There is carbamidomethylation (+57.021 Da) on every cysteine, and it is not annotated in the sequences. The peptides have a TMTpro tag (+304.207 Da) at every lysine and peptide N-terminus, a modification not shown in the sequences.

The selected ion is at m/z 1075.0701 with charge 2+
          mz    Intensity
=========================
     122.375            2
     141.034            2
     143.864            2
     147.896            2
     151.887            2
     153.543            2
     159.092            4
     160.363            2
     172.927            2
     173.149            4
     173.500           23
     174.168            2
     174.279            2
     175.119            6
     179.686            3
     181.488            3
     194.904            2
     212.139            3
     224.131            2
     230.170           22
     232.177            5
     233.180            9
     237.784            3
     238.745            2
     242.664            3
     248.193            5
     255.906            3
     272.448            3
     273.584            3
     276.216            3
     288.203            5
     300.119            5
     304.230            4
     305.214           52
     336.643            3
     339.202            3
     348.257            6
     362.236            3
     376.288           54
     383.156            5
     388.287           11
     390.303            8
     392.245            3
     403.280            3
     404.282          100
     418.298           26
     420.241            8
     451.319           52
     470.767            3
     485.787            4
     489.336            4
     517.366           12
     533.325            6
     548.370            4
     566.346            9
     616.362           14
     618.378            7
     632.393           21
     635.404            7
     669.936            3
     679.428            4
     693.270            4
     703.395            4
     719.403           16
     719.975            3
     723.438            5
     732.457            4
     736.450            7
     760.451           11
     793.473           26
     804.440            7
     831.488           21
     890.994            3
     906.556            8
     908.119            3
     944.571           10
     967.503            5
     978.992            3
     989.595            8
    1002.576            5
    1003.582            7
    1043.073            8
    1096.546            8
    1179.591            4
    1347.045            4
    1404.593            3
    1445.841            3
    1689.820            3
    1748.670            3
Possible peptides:
  VPDSTYEM[Oxidation]IGGLDK (99%)
Mods: oxidation on M8
Elemental formula: C82[13C]14H155N17[15N]4O31S
Error: -0.6 ppm
Share of listed intensity explained: 48%
Bonds covered: 12 of 13
Species: Rattus norvegicus
Order taken from the database: P2-D3
Fragment matches: 300.119 -> int. PDS; 305.214 -> tag ion; 376.288 -> a1; 404.282 -> b1; 451.319 -> y1; 566.346 -> y2; 616.362 -> b3; 679.428 -> y3; 693.270 -> int. PDSTYE; 703.395 -> b4; 736.450 -> y4; 793.473 -> y5; 804.440 -> b5; 906.556 -> y6; 967.503 -> b6; 989.595 -> y7-CH4SO; 1043.073 -> p-CH4SO++; 1096.546 -> b7; 1179.591 -> b8-CH4SO

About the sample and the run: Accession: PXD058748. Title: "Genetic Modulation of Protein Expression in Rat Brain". Organism of origin: Rattus norvegicus. Experimental condition: material: whole brain. Digestion of the proteins employed trypsin. Measured on Orbitrap Fusion (HCD).